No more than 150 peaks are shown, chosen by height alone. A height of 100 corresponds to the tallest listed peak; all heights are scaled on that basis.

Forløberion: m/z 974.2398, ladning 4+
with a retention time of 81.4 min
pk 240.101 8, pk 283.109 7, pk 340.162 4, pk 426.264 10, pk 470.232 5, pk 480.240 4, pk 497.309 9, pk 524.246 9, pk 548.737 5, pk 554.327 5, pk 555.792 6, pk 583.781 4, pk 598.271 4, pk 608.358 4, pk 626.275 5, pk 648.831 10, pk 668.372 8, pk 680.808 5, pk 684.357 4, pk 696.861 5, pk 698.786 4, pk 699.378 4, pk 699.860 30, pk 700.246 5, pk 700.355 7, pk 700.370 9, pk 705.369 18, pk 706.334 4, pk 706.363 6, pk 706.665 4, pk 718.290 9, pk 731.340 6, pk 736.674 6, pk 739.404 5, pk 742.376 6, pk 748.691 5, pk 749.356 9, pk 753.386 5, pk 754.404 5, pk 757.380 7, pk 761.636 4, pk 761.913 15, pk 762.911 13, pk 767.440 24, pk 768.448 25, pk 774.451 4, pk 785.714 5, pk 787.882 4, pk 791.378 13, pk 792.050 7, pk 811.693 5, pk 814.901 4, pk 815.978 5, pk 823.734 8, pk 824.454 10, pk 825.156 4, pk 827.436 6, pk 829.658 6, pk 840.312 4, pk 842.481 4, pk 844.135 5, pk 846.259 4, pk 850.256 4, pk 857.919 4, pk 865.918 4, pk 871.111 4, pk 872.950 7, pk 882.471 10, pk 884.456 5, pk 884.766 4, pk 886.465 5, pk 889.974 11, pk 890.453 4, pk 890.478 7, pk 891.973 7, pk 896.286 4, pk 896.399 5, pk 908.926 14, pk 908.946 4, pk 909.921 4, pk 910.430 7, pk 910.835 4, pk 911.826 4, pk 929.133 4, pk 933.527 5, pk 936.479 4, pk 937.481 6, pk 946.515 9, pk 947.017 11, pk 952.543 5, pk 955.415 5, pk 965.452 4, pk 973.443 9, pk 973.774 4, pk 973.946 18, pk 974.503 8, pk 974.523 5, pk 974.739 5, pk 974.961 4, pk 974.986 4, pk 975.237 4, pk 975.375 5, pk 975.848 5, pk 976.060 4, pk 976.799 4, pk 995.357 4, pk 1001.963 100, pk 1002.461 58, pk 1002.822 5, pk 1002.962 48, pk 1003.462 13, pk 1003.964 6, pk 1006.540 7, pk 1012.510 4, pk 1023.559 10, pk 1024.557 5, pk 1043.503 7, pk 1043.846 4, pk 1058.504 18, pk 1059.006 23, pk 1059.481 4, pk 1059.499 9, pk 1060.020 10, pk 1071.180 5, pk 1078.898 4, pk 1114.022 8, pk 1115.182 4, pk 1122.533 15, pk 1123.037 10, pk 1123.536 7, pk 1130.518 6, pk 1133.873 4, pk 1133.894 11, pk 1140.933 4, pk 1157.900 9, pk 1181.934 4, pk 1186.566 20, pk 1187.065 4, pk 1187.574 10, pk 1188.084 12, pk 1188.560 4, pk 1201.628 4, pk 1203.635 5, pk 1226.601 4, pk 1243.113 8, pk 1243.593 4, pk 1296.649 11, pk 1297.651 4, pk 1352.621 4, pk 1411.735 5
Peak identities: 774.451 y7, 699.860 y12(2+), 757.380 y13(2+) +D, 908.926 y16(2+) +SDT, 1001.963 y18(2+) +GE, 1058.504 y19(2+) +I, 1122.533 y20(2+) +Q, 748.691 y20(3+), 1186.566 y21(2+) +Q, 791.378 y21(3+), 1243.113 y22(2+) +L, 426.264 b4, 497.309 b5 +A, 554.327 b6 +G, 668.372 b7 +N, 767.440 b8 +V, 824.454 b9 +G, 1023.559 b11 +QA, 1296.649 b14 +SGE, 1114.022 y20-17(2+), 1006.540 b11-17, 1002.461 y18(2+) isotope, 1002.962 y18(2+) 2nd isotope, 1003.462 y18(2+) 3rd isotope, 1024.557 b11 isotope, 1059.006 y19(2+) isotope, 1059.499 y19(2+) 2nd isotope, 1123.037 y20(2+) isotope, 1123.536 y20(2+) 2nd isotope, 1187.065 y21(2+) isotope, 1187.574 y21(2+) 2nd isotope, 1188.084 y21(2+) 3rd isotope, 1297.651 b14 isotope
Best match: LLQAAGNVGQASGELLQQIGESDTDPHFQDALMQLAK
How sure: 90%
Lower-ranked matches: n/a
Modified residues: none
Chemical formula: C167H269N47O58S
Theoretical neutral mass: 3892.9265 Da
Error: +0.9 ppm
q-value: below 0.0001
From protein: Talin-1 (TLN1, Q9Y490)
Protein positions: 637-673
Taxon: Homo sapiens
Observed mass: 3892.930 Da

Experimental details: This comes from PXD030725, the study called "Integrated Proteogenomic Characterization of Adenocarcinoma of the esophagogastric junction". Sample organism: Homo sapiens. Experimental condition: material: esophagogastric junction tissue. The proteins were cleaved with trypsin. Recorded on autoflex.